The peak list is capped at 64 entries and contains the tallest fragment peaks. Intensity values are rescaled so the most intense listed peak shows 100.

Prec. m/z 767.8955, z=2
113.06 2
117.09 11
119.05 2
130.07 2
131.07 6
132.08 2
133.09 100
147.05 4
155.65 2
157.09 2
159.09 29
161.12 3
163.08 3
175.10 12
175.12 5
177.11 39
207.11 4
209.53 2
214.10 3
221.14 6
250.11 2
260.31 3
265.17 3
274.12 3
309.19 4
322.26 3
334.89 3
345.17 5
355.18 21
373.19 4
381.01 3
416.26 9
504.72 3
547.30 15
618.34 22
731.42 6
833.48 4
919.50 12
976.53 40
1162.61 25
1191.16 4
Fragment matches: {"976.53": "y9", "159.09": "immonium W", "1162.61": "y10", "618.34": "y5", "355.18": "b3-H2O", "547.30": "y4", "919.50": "y8", "416.26": "y3", "731.42": "y6", "175.12": "y1", "373.19": "b3", "274.12": "internal SW"}
Likeliest peptide: VSWWGSTLAMLQR 0.99
Mods: none | Molecular formula: C70H107N19O18S | Theoretical neutral mass: 1533.7762 Da | Precursor mass error: +0.1 ppm | Share of listed intensity explained: 44% | Protein: E3 SUMO-protein ligase ZBED1 (ZBED1, O96006) | Measured neutral mass: 1533.776 Da

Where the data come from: The sample was taken from Homo sapiens. The peptides come from proteins digested with trypsin. Fragmentation method: HCD.